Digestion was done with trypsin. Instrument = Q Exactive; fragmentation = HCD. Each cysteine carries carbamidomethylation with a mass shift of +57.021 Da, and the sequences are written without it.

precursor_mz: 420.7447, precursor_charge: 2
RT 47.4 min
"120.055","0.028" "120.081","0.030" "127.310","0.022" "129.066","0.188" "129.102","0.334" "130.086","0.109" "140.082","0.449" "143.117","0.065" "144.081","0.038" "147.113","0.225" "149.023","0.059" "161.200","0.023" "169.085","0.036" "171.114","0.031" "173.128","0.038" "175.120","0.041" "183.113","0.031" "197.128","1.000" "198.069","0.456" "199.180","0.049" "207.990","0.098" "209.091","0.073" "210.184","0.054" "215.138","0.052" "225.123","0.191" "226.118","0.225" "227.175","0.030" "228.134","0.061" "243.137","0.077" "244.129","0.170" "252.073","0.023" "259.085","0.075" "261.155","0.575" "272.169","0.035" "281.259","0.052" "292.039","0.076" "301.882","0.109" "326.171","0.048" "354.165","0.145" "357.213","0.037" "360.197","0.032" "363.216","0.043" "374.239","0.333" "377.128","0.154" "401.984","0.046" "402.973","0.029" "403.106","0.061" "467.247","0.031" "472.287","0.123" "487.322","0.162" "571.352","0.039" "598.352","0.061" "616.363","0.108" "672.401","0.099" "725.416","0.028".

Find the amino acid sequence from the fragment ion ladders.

Since the precursor at m/z 420.7447 has charge 2+, its neutral mass is 839.475 Da.

The y ladder begins at 19.018 (water plus a proton) and is read from the C-terminus:
y1 147.113: +128.095 = K
y2 261.155: +114.042 = N
y3 374.239: +113.084 = L/I
y4 487.322: +113.083 = L/I
y5 616.363: +129.041 = E
Subtract the last y ion from the whole peptide (MH+): 224.12 = a gap of unknown composition

Reading the b ions from the N-terminus, with a proton (1.007) as the start:
b ion 225.123: +224.116 = a gap of unknown composition
b ion 354.165: +129.042 = E
b ion 467.247: +113.082 = L/I
Remaining mass between the last b ion and MH+ - H2O: 355.22 = a gap of unknown composition

From these steps alone: [gap 224.116]ELLNK. Read L as L or I.

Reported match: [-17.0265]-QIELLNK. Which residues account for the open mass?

Gap 224.116 -> [-17.0265]-QI (224.116)
The whole peptide comes to 839.475 Da, against 839.475 measured.

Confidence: 0.99
What each peak is: 147.113 is y1 | 261.155 is y2 | 374.239 is y3 | 487.322 is y4 | 616.363 is y5 | 225.123 is b2 | 354.165 is b3 | 467.247 is b4 | 129.102 is y1-18 | 130.086 is y1-17 | 244.129 is y2-17 | 357.213 is y3-17 | 598.352 is y5-18 | 197.128 is a2 | 326.171 is a3 | 199.180 is int(LL-28) | 227.175 is int(LL) | 228.134 is int(LN)